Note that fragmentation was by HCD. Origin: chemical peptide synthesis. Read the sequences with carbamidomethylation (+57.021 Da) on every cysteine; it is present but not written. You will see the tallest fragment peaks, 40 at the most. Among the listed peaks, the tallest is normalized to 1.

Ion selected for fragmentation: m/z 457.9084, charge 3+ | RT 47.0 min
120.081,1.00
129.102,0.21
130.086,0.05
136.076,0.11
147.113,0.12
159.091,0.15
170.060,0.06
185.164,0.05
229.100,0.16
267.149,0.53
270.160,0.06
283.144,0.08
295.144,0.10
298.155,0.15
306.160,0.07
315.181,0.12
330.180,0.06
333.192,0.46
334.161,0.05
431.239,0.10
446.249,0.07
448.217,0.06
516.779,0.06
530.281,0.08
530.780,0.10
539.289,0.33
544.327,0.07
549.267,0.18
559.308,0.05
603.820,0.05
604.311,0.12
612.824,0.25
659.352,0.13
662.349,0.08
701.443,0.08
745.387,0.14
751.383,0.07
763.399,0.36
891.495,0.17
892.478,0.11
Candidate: FFWKTLTDWK
Probability: 0.99
Mods: none
Theoretical neutral mass: 1370.7023 Da
Precursor error: +0.8 ppm
Precursor neutral mass: 1370.703 Da
Residues whose order the peaks leave open: none
Identified fragments:
147.113	y1
333.192	y2
448.217	y3
549.267	y4
662.349	y5
763.399	y6
891.495	y7
446.249	y7 2+
539.289	y8 2+
612.824	y9 2+
295.144	b2
129.102	y1-H2O
130.086	y1-NH3
315.181	y2-H2O
745.387	y6-H2O
530.281	y8-H2O 2+
530.780	y8-NH3 2+
603.820	y9-H2O 2+
267.149	a2
120.081	imm F
159.091	imm W